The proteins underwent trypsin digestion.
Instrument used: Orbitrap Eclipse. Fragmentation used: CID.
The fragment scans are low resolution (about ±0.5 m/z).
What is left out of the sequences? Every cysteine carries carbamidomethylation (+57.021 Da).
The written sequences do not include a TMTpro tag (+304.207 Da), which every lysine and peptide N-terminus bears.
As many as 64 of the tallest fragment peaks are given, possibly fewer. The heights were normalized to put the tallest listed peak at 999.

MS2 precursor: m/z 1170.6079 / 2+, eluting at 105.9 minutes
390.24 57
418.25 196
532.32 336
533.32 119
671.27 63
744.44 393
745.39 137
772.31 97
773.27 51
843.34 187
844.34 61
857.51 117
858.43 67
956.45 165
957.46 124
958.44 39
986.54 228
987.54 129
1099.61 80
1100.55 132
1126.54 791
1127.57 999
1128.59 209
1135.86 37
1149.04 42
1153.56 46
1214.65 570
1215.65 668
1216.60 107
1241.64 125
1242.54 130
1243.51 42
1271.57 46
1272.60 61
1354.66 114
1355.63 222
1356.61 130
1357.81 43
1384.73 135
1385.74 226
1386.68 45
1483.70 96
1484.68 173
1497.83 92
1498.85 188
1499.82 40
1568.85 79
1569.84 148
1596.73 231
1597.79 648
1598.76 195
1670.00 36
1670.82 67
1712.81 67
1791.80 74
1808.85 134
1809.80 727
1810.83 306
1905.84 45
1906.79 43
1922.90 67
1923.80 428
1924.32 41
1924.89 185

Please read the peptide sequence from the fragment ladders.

The precursor appears at m/z 1170.6079 with charge 2+; its neutral mass is 2339.201 Da.

The y series is read from the C-terminus and starts from water plus a proton (19.018):
y(n) 671.27: +652.25 = a gap that this step does not resolve
y(n) 772.31: +101.04 = T
y(n) 843.34: +71.03 = A
y(n) 956.45: +113.11 = L/I
y(n) 1126.54: +170.09 = possibly A + V, or G + L/I
y(n) 1241.64: +115.10 = D
y(n) 1354.66: +113.02 = L/I
y(n) 1483.70: +129.04 = E
y(n) 1596.73: +113.03 = L/I
y(n) 1808.85: +212.12 = possibly D + P, or L/I + V
y(n) 1922.90: +114.05 = N
From the last y ion up to MH+: 417.31 = L/I with the terminal +304.21

b ladder (N-terminus first), start = proton (1.007):
b1 418.25: +417.24 = L/I with the terminal +304.21
b2 532.32: +114.07 = N
b4 744.44: +212.12 = possibly D + P, or L/I + V
b5 857.51: +113.07 = L/I
b6 986.54: +129.03 = E
b7 1099.61: +113.07 = L/I
b8 1214.65: +115.04 = D
b9 1271.57: +56.92 = G
b10 1384.73: +113.16 = L/I
b11 1497.83: +113.10 = L/I
b12 1568.85: +71.02 = A
b13 1670.00: +101.15 = T
MH+ - H2O - last b ion: 652.20 = a gap that this step does not resolve

Partial sequence: LN(212.12 Da)LELDGLLAT(652.25 Da). Leu and Ile weigh the same, so both are written L.

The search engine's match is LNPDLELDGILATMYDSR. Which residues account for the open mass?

212.12: PD, 212.080 by calculation
652.25: MYDSR, 652.264 by calculation
The peptide's calculated mass is 2339.200 Da.

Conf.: confident, 99%
Interpreted peaks: y5 at 671.27 | y6 at 772.31 | y7 at 843.34 | y8 at 956.45 | y10 at 1126.54 | y11 at 1241.64 | y12 at 1354.66 | y13 at 1483.70 | y14 at 1596.73 | y16 at 1808.85 | y17 at 1922.90 | b1 at 418.25 | b2 at 532.32 | b4 at 744.44 | b5 at 857.51 | b6 at 986.54 | b7 at 1099.61 | b8 at 1214.65 | b9 at 1271.57 | b10 at 1384.73 | b11 at 1497.83 | b12 at 1568.85 | b13 at 1670.00 | y16-NH3 at 1791.80 | y17-NH3 at 1905.84 | a1 at 390.24 | b2 isotope at 533.32 | b4 isotope at 745.39 | y6 isotope at 773.27 | y7 isotope at 844.34 | b5 isotope at 858.43 | y8 isotope at 957.46 | b6 isotope at 987.54 | y17-NH3 isotope at 1906.79